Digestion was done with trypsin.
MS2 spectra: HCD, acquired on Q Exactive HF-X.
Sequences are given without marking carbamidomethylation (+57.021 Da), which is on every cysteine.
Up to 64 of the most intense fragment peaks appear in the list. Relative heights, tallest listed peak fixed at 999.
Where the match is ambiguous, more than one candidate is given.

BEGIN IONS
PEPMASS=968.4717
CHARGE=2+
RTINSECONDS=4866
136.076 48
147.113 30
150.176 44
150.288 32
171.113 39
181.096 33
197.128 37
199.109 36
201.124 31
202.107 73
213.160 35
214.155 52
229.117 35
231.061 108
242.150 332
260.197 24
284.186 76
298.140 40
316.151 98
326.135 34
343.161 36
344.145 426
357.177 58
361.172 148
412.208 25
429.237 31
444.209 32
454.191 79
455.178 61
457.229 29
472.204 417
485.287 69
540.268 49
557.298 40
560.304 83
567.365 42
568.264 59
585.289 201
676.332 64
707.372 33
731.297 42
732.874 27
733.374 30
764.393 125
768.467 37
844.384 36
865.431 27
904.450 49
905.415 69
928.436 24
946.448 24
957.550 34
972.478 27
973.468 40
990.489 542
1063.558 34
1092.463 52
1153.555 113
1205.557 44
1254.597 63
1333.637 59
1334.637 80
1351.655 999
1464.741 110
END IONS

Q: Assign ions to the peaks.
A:
- immonium Y, 136.076
- y1, 147.113
- internal PT-CO, 171.113
- internal PT-H2O, 181.096
- internal PT, 199.109
- internal DL-CO, 201.124
- internal LQ-CO, 214.155
- internal DL, 229.117
- b2, 231.061
- internal LQ, 242.150
- y2, 260.197
- a3, 316.151
- b3-H2O, 326.135
- b3, 344.145
- internal DLQ, 357.177
- a4, 444.209
- b4-H2O, 454.191
- b4-NH3, 455.178
- b4, 472.204
- y5, 560.304
- b5-NH3, 568.264
- b5, 585.289
- y12++, 676.332
- y6, 707.372
- y13++, 732.874
- y13++ isotope, 733.374
- y7, 764.393
- b8-H2O, 928.436
- b8, 946.448
- y9-H2O, 972.478
- y9-NH3, 973.468
- y9, 990.489
- y10, 1153.555
- y11, 1254.597
- y12-H2O, 1333.637
- y12-NH3, 1334.637
- y12, 1351.655
- y13, 1464.741

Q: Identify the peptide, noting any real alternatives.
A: {"DDLQLPTYPEGFGNEIK": "99%"}